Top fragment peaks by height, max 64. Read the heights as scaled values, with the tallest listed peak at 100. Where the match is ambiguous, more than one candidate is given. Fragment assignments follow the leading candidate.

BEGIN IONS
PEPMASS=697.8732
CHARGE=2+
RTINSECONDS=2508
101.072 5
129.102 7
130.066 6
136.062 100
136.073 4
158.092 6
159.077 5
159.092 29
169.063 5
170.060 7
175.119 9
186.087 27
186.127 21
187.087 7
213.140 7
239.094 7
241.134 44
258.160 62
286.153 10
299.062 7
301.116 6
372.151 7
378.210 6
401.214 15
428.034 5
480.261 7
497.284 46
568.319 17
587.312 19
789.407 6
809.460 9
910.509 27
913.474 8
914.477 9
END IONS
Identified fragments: 101.072 imm. Q, 158.092 a2, 169.063 b2-NH3, 175.119 y1, 186.087 b2, 286.153 y2-NH3, 301.116 b3, 372.151 b4, 480.261 y4-NH3, 497.284 y4, 568.319 y5, 809.460 y7, 910.509 y8
Sequence: NADALTLQAPPQR, 0.99
Molecular formula: C59H99N19O20; Monoisotopic mass: 1393.7314 Da; Cleavages seen: 8 of 12; Precursor neutral mass: 1393.732 Da

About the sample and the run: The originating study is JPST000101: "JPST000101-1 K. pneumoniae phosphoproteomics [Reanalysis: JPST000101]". The material is from Klebsiella pneumoniae. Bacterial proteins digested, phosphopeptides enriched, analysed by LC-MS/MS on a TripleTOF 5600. enzyme=trypsin. These spectra were measured on TripleTOF 5600.